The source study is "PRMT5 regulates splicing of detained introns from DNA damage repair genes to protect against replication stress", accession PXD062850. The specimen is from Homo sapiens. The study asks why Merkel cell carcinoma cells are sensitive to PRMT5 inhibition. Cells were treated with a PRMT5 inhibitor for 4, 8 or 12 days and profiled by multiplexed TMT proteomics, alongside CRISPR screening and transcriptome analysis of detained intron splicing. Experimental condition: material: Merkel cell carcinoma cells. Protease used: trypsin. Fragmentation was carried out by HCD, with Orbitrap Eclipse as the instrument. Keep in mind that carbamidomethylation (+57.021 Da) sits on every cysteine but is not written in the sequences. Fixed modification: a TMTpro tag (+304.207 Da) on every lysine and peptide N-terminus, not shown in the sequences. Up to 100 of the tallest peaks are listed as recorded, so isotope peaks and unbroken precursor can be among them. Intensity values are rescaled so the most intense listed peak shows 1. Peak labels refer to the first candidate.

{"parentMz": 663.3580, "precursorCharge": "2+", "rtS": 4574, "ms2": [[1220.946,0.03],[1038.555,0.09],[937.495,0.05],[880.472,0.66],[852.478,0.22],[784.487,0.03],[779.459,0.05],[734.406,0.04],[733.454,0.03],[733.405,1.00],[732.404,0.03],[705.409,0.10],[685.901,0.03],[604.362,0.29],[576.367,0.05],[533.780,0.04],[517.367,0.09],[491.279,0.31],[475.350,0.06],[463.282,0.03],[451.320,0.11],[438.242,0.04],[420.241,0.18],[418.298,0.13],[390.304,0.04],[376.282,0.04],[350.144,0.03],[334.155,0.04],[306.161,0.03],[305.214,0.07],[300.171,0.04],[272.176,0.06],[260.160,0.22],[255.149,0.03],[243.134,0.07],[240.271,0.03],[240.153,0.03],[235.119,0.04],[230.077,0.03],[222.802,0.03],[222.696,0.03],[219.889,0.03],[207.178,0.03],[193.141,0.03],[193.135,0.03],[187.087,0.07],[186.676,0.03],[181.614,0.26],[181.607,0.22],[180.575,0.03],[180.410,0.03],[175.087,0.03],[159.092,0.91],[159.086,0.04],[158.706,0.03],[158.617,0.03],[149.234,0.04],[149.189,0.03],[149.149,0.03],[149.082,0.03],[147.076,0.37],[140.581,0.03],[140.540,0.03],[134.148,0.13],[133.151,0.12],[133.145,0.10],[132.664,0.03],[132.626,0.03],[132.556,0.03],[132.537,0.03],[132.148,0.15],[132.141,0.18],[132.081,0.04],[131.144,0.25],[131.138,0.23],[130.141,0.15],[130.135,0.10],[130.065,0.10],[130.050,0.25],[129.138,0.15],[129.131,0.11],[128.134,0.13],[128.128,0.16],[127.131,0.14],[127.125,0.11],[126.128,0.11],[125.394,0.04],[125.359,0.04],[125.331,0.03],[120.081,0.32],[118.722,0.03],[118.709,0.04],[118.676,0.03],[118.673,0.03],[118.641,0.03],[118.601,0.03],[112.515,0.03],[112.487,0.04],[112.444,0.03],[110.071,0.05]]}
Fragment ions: 120.08: Imm-F | 126.13: reporter | 127.13: reporter | 127.13: reporter | 128.13: reporter | 128.13: reporter | 129.13: reporter | 129.14: reporter | 130.14: reporter | 130.14: reporter | 131.14: reporter | 131.14: reporter | 132.14: reporter | 132.15: reporter | 133.15: reporter | 133.15: reporter | 134.15: reporter | 147.08: y1 | 159.09: Imm-W | 243.13: y2-NH3 | 260.16: y2 | 272.18: WL-CO internal | 300.17: WL internal | 305.21: cleaved tag | 306.16: FW-CO internal | 334.16: FW internal | 420.24: b1 | 463.28: a2 | 491.28: b2 | 576.37: a3 | 604.36: b3 | 705.41: a4 | 733.41: b4 | 734.41: b4 isotope | 852.48: a5 | 880.47: b5
Ranked matches:
1. DALEFWLQ, very strong, 99%
Modified residues: only the fixed ones | Calculated monoisotopic mass: 1324.6988 Da | Source protein: Amino acid transporter heavy chain SLC3A2 (SLC3A2, P08195) | Species: Homo sapiens | Precursor neutral mass: 1324.701 Da | Termini: one end was not made by the enzyme | Order not fixed by the main ion series: none